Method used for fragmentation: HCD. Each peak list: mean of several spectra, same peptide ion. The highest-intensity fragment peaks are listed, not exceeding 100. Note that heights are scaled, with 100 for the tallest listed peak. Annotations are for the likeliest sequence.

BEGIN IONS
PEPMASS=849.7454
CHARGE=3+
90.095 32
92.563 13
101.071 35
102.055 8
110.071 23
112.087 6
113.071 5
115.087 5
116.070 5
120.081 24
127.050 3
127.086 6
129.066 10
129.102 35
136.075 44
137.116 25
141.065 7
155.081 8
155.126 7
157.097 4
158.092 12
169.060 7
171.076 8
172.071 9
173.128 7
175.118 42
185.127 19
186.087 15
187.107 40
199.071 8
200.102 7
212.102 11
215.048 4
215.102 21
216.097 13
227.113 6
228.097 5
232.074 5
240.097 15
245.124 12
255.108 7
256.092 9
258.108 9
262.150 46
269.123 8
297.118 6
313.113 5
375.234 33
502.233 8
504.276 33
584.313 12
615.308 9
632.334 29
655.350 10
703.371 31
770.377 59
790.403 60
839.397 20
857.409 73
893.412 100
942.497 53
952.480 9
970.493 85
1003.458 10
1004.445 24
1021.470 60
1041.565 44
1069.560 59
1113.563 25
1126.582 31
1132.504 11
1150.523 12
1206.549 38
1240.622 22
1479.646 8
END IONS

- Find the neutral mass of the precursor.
  From (m/z − 1.00728) × 3 we get 2546.214 Da.

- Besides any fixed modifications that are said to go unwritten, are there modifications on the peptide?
  None.

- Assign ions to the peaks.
  101.071  immonium Q
102.055  immonium E
112.087  immonium R-NH3
129.102  VG-CO internal
157.097  VG internal
158.092  y1-NH3
172.071  GN internal
175.118  y1
186.087  GQ internal
187.107  a2
200.102  AQ internal
215.102  b2
216.097  NT internal
232.074  QC internal
240.097  QE-H2O internal
245.124  y2-NH3
258.108  QE internal
262.150  y2
375.234  y3
502.233  y9-H2O++
504.276  y4
584.313  b5
615.308  y5-NH3
632.334  y5
655.350  b6
703.371  y6
770.377  b7
790.403  y7
839.397  b8-H2O
857.409  b8
893.412  y8
942.497  a9
952.480  b9-H2O
970.493  b9
1003.458  y9-H2O
1004.445  y9-NH3
1021.470  y9
1041.565  a10
1069.560  b10
1126.582  b11
1132.504  y10-NH3
1206.549  y11
1240.622  b12

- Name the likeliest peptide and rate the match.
  DVVNRADSIVGNTGQQCSAQEISR
Probability: 99%

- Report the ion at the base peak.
  What appears at m/z 893.412 is y8, namely the last 8 residues (CSAQEISR), charge 1+.

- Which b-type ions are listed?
  b2, b5, b6, b7, b8, b9, b10, b11 and b12.

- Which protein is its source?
  Mating pair stabilization protein TraN (traN, P24082), residues 116 to 139.

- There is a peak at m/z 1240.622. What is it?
  The signal at m/z 1240.622 corresponds to b12, namely the first 12 residues (DVVNRADSIVGN), charge 1+.